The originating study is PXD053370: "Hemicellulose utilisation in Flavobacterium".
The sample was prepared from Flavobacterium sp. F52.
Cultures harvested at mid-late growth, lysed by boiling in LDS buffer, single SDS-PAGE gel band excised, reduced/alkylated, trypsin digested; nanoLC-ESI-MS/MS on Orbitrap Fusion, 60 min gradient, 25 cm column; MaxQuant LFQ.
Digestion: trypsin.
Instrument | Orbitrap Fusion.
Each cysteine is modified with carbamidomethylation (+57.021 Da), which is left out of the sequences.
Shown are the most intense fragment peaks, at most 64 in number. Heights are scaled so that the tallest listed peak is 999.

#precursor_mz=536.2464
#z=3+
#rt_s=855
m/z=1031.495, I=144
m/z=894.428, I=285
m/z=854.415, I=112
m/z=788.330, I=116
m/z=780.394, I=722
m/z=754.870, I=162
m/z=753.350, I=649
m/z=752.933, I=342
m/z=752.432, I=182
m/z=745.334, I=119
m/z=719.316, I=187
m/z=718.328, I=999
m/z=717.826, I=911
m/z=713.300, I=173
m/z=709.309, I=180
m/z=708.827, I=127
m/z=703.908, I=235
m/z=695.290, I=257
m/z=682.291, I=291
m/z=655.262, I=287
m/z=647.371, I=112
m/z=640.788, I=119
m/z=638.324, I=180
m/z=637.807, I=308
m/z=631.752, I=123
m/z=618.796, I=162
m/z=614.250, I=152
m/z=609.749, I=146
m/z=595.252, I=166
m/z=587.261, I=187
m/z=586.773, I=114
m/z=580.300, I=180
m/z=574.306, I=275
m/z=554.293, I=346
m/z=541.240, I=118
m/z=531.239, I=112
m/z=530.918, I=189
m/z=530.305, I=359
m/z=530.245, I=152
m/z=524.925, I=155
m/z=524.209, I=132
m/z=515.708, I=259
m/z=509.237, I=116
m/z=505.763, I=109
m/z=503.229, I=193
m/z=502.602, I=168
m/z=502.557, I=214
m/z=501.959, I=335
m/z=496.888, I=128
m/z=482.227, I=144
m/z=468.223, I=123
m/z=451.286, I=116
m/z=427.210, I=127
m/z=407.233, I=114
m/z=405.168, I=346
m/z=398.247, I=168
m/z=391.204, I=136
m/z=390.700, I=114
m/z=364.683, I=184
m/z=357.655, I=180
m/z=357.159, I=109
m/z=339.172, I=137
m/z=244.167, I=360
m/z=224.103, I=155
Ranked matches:
* TACDKHNPEFYPK: 99%
Molecular formula: C71H103N19O22S
Cleavages seen: 10 of 12
Order taken from the database: P8-E9, P12-K13
Labelled peaks: 244.17 = y2+, 357.16 = b6++, 390.70 = y6++, 405.17 = b7-H2O++, 407.23 = y3+, 530.25 = precursor-H2O+++, 554.29 = y4+, 580.30 = y9++, 637.81 = y10++, 682.29 = b11++, 695.29 = b6-H2O+, 708.83 = y11-H2O++, 709.31 = y11-NH3++, 713.30 = b6+, 717.83 = y11++, 718.33 = y11++ M+1, 753.35 = y12++, 780.39 = y6+, 894.43 = y7+, 1031.50 = y8+